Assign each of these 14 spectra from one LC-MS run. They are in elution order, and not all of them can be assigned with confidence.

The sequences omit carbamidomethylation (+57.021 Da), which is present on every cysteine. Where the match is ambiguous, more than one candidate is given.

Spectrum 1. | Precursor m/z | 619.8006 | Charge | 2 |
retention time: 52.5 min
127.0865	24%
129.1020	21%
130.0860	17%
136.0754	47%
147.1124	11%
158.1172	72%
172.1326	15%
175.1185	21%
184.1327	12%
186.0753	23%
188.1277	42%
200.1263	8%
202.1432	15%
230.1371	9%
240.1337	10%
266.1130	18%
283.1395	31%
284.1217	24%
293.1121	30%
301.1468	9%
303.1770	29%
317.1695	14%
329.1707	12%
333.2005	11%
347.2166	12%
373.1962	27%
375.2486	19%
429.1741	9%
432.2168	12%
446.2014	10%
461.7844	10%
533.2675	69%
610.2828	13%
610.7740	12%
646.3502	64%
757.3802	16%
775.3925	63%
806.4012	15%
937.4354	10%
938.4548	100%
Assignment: [Carbamyl]-EKYEITEQR, probability 0.99
Annotated peaks:
175.1185	y1+
303.1770	y2+
432.2168	y3+
533.2675	y4+
646.3502	y5+
775.3925	y6+
938.4548	y7+
301.1468	b2+
757.3802	y6-H2O+
283.1395	b2-H2O+
284.1217	b2-NH3+
446.2014	b3-H2O+
293.1121	internal YE
136.0754	immonium Y

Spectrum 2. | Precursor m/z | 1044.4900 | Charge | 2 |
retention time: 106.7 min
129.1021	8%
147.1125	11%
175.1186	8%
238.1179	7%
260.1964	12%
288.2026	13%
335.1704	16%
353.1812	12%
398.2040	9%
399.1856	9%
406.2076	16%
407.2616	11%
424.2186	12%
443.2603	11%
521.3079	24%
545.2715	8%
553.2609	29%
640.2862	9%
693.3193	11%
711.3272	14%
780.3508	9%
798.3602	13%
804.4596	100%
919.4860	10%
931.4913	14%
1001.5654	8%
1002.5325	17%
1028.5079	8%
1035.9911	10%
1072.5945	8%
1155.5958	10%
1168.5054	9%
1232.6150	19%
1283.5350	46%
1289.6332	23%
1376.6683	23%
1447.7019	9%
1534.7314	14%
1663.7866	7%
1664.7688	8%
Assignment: PGPTAESASGPSEDPSVNFLK with an M+1 precursor, probability 0.90
Annotated peaks:
147.1125	y1+
260.1964	y2+
407.2616	y3+
521.3079	y4+
804.4596	y7+
919.4860	y8+
1232.6150	y11+
1289.6332	y12+
1376.6683	y13+
1447.7019	y14+
1534.7314	y15+
1663.7866	y16+
353.1812	b4+
424.2186	b5+
553.2609	b6+
640.2862	b7+
711.3272	b8+
798.3602	b9+
1168.5054	b13+
1283.5350	b14+
129.1021	y1-H2O+
335.1704	b4-H2O+
406.2076	b5-H2O+
693.3193	b8-H2O+
780.3508	b9-H2O+
398.2040	internal PSVN
399.1856	internal PTAE
545.2715	internal PSVNF

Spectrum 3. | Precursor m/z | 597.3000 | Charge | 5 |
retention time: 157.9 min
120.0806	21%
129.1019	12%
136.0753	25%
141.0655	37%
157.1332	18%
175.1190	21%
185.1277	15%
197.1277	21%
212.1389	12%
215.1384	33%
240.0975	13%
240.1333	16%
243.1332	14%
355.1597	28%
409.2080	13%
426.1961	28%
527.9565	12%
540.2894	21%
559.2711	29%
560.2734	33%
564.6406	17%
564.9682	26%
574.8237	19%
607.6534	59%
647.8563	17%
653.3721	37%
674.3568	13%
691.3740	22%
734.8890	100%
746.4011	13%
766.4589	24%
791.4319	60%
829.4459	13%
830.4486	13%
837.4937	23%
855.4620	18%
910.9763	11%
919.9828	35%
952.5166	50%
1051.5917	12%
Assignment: ELTTEIDN[Deamidated]NIEQISSYKSEITELRR, probability 0.45; alternatively ELTTEIDNN[Deamidated]IEQISSYKSEITELRR, probability 0.40
Annotated peaks, assuming the first:
175.1190	y1+
647.8563	y10++
691.3740	y11++
734.8890	y12++
791.4319	y13++
527.9565	y13+++
855.4620	y14++
919.9828	y15++
243.1332	b2+
910.9763	y15-H2O++
215.1384	a2+
136.0753	immonium Y

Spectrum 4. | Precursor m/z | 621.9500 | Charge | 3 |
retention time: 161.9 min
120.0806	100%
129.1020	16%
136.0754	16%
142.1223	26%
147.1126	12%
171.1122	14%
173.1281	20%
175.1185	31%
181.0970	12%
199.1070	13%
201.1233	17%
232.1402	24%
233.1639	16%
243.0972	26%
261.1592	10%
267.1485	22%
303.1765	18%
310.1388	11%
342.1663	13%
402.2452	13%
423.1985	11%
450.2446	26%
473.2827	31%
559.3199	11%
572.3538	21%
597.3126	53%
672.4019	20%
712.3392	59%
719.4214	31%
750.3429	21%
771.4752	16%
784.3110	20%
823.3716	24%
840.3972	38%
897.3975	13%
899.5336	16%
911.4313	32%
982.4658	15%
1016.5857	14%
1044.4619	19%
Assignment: FFQPTEMAAQDFFQR with an M+1 precursor, probability 0.90
Annotated peaks:
175.1185	y1+
303.1765	y2+
450.2446	y3+
597.3126	y4+
712.3392	y5+
840.3972	y6+
911.4313	y7+
982.4658	y8+
423.1985	b3+
750.3429	b6+
823.3716	y6-NH3+
267.1485	a2+
171.1122	internal PT-CO
181.0970	internal PT-H2O
199.1070	internal PT
120.0806	immonium F

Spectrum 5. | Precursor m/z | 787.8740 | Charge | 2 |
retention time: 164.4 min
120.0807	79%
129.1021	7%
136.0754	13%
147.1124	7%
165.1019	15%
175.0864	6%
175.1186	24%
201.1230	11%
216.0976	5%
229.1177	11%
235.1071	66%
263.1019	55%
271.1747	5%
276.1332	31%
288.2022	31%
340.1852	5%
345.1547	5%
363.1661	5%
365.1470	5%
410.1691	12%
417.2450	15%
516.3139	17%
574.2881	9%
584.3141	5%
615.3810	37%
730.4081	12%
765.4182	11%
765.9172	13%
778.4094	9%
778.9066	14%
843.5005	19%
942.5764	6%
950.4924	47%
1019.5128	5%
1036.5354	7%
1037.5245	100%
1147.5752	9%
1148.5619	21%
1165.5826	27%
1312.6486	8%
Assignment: DFFQSYGN[Deamidated]VVELR, probability 0.99
Annotated peaks:
175.1186	y1+
288.2022	y2+
417.2450	y3+
516.3139	y4+
615.3810	y5+
730.4081	y6+
950.4924	y8+
1037.5245	y9+
1165.5826	y10+
1312.6486	y11+
263.1019	b2+
410.1691	b3+
271.1747	y2-NH3+
1019.5128	y9-H2O+
1147.5752	y10-H2O+
1148.5619	y10-NH3+
574.2881	y10-H2O++
235.1071	a2+
201.1230	internal VE-CO
216.0976	internal QS
229.1177	internal VE
276.1332	internal FQ
345.1547	internal FQS-H2O
363.1661	internal FQS
120.0807	immonium F
136.0754	immonium Y

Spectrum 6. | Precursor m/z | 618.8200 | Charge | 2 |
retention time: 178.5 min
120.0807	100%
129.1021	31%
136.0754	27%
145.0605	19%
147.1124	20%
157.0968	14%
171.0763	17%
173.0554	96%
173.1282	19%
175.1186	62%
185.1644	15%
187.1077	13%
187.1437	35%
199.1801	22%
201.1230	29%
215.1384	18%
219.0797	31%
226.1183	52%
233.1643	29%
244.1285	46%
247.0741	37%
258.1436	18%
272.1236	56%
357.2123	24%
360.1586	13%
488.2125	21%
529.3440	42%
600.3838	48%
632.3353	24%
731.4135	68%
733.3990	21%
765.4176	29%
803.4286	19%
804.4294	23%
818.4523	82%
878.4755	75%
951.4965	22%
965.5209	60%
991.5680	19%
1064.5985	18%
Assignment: [Carbamyl]-EVFSMAGVVVR, probability 0.99
Annotated peaks:
175.1186	y1+
529.3440	y5+
600.3838	y6+
818.4523	y8+
965.5209	y9+
1064.5985	y10+
173.0554	b1+
272.1236	b2+
488.2125	b4-H2O+
145.0605	a1+
244.1285	a2+
129.1021	internal GV-CO
157.0968	internal GV
219.0797	internal SM
120.0807	immonium F

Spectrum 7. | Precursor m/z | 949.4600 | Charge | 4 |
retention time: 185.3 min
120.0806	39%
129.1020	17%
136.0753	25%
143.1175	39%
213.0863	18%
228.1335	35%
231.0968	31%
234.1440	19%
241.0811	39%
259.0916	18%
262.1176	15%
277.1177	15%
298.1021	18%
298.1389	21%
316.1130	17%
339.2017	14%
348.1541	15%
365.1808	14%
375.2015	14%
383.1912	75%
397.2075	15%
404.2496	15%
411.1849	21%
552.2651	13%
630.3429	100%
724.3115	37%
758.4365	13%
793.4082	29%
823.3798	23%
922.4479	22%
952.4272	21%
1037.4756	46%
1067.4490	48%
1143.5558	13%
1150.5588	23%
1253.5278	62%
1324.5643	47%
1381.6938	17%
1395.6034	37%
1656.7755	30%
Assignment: EEGIENFDVYAIKPGHPLQPDFFLDEYPEAVSK with an M+1 precursor, probability 0.90
Annotated peaks:
234.1440	y2+
404.2496	y4+
630.3429	y6+
793.4082	y7+
397.2075	y7++
922.4479	y8+
1037.4756	y9+
1150.5588	y10+
1656.7755	y14+
1143.5558	y20++
259.0916	b2+
316.1130	b3+
129.1020	y1-H2O+
241.0811	b2-H2O+
298.1021	b3-H2O+
411.1849	b4-H2O+
231.0968	a2+
213.0863	internal PD
262.1176	internal NF
298.1389	internal PEA
339.2017	internal PLQ
120.0806	immonium F
136.0753	immonium Y

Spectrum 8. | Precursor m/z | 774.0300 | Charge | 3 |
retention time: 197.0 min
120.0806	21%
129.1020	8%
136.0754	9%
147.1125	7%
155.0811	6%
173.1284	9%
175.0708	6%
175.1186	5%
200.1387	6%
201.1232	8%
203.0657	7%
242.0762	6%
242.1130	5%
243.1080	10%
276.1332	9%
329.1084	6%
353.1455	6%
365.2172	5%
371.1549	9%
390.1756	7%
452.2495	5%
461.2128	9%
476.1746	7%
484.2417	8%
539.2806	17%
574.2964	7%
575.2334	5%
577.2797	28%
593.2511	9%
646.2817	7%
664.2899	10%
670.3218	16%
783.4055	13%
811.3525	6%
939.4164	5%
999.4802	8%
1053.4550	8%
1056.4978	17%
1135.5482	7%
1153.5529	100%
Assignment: DSGSFVAFQNIPGSELMSSFAK with an M+1 precursor, probability 0.60; alternatively DSGSFVAFQN[Deamidated]IPGSELMSSFAK, probability 0.25
Annotated peaks, assuming the first:
147.1125	y1+
365.2172	y3+
452.2495	y4+
539.2806	y5+
670.3218	y6+
783.4055	y7+
999.4802	y9+
1056.4978	y10+
1153.5529	y11+
577.2797	y11++
203.0657	b2+
593.2511	b6+
664.2899	b7+
811.3525	b8+
939.4164	b9+
1053.4550	b10+
129.1020	y1-H2O+
200.1387	y2-H2O+
201.1232	y2-NH3+
1135.5482	y11-H2O+
242.0762	b3-H2O+
329.1084	b4-H2O+
476.1746	b5-H2O+
646.2817	b7-H2O+
175.0708	a2+
155.0811	internal PG
242.1130	internal PGS
243.1080	internal QN
276.1332	internal FQ
371.1549	internal PGSE
390.1756	internal FQN
461.2128	internal AFQN
484.2417	internal PGSEL
120.0806	immonium F

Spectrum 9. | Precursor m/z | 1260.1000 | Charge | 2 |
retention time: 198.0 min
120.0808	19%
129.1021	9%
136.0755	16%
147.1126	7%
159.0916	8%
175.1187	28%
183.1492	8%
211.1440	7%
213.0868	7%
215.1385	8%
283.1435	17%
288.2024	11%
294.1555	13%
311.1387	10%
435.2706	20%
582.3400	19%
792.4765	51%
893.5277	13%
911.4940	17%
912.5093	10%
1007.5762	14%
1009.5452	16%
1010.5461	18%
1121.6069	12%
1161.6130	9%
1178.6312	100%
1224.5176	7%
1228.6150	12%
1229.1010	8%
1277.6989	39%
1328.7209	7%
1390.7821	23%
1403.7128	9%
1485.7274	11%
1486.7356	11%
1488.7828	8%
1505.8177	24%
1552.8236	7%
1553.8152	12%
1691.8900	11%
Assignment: FYTEDGNWDLVGNNTPIFFIR with an M+1 precursor, probability 0.90
Annotated peaks:
175.1187	y1+
288.2024	y2+
435.2706	y3+
582.3400	y4+
792.4765	y6+
893.5277	y7+
1121.6069	y9+
1178.6312	y10+
1277.6989	y11+
1390.7821	y12+
1505.8177	y13+
1691.8900	y14+
311.1387	b2+
1161.6130	y10-NH3+
1488.7828	y13-NH3+
283.1435	a2+
183.1492	internal PI-CO
211.1440	internal PI
120.0808	immonium F
136.0755	immonium Y
159.0916	immonium W

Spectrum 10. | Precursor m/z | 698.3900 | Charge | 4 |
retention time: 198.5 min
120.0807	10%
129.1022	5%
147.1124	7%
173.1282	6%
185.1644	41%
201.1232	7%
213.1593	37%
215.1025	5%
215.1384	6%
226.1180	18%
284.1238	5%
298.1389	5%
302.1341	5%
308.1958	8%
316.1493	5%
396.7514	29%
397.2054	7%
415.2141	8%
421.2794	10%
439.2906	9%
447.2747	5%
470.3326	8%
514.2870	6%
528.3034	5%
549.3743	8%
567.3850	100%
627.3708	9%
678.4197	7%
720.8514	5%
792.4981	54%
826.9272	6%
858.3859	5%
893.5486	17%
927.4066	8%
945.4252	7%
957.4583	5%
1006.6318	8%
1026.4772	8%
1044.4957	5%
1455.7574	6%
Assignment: VLVDSLVEDDRTLQ[Deamidated]SLLTPQPPLLK, probability 0.75; alternatively VLVDSLVEDDRTLQSLLTPQPPLLK with an M+1 precursor, probability 0.15
Annotated peaks, assuming the first:
147.1124	y1+
470.3326	y4+
567.3850	y5+
792.4981	y7+
396.7514	y7++
893.5486	y8+
447.2747	y8++
1006.6318	y9+
213.1593	b2+
514.2870	b5+
627.3708	b6+
1455.7574	b13+
129.1022	y1-H2O+
678.4197	y6-NH3+
185.1644	a2+
173.1282	internal SL-CO
201.1232	internal SL
215.1025	internal VD
215.1384	internal TL
226.1180	internal PQ
284.1238	internal VDS-H2O
298.1389	internal DSL-H2O
302.1341	internal VDS
308.1958	internal PPL
316.1493	internal DSL
421.2794	internal PPLL

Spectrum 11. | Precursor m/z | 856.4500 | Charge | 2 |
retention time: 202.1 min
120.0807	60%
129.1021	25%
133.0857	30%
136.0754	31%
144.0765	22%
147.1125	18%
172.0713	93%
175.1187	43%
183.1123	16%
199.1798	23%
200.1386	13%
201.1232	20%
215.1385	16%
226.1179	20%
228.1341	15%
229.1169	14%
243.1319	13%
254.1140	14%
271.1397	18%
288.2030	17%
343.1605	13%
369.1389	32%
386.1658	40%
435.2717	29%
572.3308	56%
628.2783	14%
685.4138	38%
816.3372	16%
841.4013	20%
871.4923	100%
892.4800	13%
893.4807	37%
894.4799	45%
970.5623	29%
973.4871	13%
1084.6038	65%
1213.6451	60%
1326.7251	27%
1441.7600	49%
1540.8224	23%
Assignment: [Carbamyl]-QVDLENVWLHFIR, probability 0.90
Annotated peaks:
175.1187	y1+
288.2030	y2+
435.2717	y3+
572.3308	y4+
685.4138	y5+
871.4923	y6+
970.5623	y7+
1084.6038	y8+
1213.6451	y9+
1326.7251	y10+
1441.7600	y11+
1540.8224	y12+
172.0713	b1+
271.1397	b2+
386.1658	b3+
841.4013	b7+
254.1140	b2-NH3+
369.1389	b3-NH3+
144.0765	a1+
201.1232	internal DL-CO
215.1385	internal LE-CO
229.1169	internal DL
243.1319	internal LE
343.1605	internal ENV
120.0807	immonium F

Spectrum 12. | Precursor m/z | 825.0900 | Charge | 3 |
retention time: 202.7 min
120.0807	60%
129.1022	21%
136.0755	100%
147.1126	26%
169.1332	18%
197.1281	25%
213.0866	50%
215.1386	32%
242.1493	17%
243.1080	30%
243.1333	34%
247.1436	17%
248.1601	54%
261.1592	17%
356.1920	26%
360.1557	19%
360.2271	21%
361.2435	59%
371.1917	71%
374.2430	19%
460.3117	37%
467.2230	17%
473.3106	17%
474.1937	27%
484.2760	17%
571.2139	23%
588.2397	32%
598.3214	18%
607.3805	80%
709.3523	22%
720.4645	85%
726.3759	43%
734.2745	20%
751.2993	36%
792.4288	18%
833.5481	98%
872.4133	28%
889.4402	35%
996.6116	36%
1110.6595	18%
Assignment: LEQLNQYPDFNNYLIFVLTK with an M+1 precursor, probability 0.60; alternatively LEQLNQYPDFN[Deamidated]NYLIFVLTK, probability 0.30
Annotated peaks, assuming the first:
147.1126	y1+
248.1601	y2+
361.2435	y3+
460.3117	y4+
607.3805	y5+
720.4645	y6+
833.5481	y7+
996.6116	y8+
1110.6595	y9+
792.4288	y13++
243.1333	b2+
371.1917	b3+
484.2760	b4+
598.3214	b5+
726.3759	b6+
889.4402	b7+
129.1022	y1-H2O+
709.3523	b6-NH3+
872.4133	b7-NH3+
215.1386	a2+
213.0866	internal PD
242.1493	internal QL
243.1080	internal NQ
247.1436	internal FV
261.1592	internal IF
356.1920	internal QLN
360.1557	internal PDF
360.2271	internal IFV
374.2430	internal LIF
473.3106	internal LIFV
588.2397	internal PDFNN
751.2993	internal PDFNNY
120.0807	immonium F
136.0755	immonium Y

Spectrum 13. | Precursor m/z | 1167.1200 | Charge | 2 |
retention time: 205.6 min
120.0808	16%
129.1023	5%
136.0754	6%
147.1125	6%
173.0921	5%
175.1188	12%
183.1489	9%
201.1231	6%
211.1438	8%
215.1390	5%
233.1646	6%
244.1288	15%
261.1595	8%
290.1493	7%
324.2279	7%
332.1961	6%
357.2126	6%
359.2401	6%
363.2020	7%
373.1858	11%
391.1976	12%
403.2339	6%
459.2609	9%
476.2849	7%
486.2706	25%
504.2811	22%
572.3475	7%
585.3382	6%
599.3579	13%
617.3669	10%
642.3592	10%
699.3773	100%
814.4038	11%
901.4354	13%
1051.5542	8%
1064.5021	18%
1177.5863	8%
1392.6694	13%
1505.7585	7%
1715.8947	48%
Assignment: TAAFLLPILSQIYSDGPGEALR with an M+1 precursor, probability 0.90
Annotated peaks:
175.1188	y1+
359.2401	y3+
642.3592	y6+
699.3773	y7+
814.4038	y8+
901.4354	y9+
1064.5021	y10+
1177.5863	y11+
1392.6694	y13+
1505.7585	y14+
1715.8947	y16+
173.0921	b2+
244.1288	b3+
391.1976	b4+
504.2811	b5+
617.3669	b6+
373.1858	b4-H2O+
486.2706	b5-H2O+
599.3579	b6-H2O+
363.2020	a4+
476.2849	a5+
183.1489	internal LP-CO
201.1231	internal LS
211.1438	internal LP
233.1646	internal FL-CO
261.1595	internal FL
290.1493	internal AAF
324.2279	internal LLP
332.1961	internal AFL
403.2339	internal AAFL
120.0808	immonium F
136.0754	immonium Y

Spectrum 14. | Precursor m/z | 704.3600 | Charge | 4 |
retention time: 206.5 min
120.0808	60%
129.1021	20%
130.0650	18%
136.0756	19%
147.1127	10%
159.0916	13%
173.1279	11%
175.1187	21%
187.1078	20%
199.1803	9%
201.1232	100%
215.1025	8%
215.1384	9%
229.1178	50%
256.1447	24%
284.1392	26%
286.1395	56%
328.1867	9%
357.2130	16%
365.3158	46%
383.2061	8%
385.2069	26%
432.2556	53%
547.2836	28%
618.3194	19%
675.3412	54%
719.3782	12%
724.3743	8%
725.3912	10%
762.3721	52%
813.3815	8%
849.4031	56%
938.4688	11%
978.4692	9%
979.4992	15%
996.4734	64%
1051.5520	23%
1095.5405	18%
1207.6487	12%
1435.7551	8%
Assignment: DLGVLDVIFHPTQPWVFSSGADGTVR with an M+1 precursor, probability 0.90
Annotated peaks:
175.1187	y1+
432.2556	y4+
547.2836	y5+
618.3194	y6+
675.3412	y7+
762.3721	y8+
849.4031	y9+
996.4734	y10+
1095.5405	y11+
229.1178	b2+
286.1395	b3+
385.2069	b4+
1435.7551	b13+
978.4692	y10-H2O+
201.1232	a2+
357.2130	a4+
187.1078	internal DV-CO
215.1025	internal DV
256.1447	internal PW-CO
284.1392	internal PW
328.1867	internal VLD
383.2061	internal PWV
120.0808	immonium F
159.0916	immonium W

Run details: Source species: Homo sapiens. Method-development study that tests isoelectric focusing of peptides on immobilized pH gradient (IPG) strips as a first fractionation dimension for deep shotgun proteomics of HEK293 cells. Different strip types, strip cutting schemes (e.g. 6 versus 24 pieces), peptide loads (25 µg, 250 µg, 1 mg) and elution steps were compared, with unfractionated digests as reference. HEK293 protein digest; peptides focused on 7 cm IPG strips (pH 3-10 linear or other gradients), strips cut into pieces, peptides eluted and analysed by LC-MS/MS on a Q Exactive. The sample: run type: fraction series; strain: HEK293; material: cells; dose: 250 µg peptide; fraction: 02. Proteins were proteolysed with trypsin. The data were collected using HCD fragmentation.